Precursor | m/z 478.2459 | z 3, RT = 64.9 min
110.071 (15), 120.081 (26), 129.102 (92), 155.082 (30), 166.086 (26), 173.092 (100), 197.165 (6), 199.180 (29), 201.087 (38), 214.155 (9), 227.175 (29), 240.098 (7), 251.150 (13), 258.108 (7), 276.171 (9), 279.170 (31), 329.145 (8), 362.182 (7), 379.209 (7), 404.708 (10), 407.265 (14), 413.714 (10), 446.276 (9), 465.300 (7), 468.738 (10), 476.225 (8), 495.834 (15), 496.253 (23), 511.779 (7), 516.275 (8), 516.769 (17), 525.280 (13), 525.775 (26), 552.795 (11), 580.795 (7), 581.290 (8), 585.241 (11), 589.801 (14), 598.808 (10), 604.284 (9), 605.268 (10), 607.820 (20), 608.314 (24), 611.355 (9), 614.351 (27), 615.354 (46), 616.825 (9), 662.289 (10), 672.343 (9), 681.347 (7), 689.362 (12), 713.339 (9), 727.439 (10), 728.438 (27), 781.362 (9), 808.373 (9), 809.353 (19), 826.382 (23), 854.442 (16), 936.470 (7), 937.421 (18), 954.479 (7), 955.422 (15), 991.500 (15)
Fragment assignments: 173.092 a2, 201.087 b2, 279.170 y2, 120.081 Imm-F, 166.086 y1, 608.314 y10-NH3++, 496.253 y8++, 607.820 y10-H2O++, 854.442 y7, 991.500 y8, 110.071 Imm-H, 407.265 y3, 552.795 y9++, 611.355 y5, 446.276 int GFKL, 616.825 y10++, 672.343 y11-H2O++, 329.145 b3, 379.209 int QLH, 681.347 y11++
Rank 1: AEQLHNEGFKLF - near certain
Monoisotopic mass: 1431.7147 Da
Intensity explained: 38%
Bond coverage: 9 of 11
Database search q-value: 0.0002
Protein: Carbamoyl-phosphate synthase [ammonia], mitochondrial (CPS1, P31327)
Residues: 1378-1389
Protein's organism: Homo sapiens
Observed mass: 1431.716 Da
Residues the ladder does not order: N6-E7, G8-F9

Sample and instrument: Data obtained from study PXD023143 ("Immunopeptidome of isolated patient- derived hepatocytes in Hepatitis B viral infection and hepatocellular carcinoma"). Sampled organism(s): Homo sapiens. Sample details: extract: HLA-I bound peptides (immunoprecipitation). No protease was used to prepare these peptides. MS instrument: Orbitrap Fusion Lumos | fragmentation: HCD.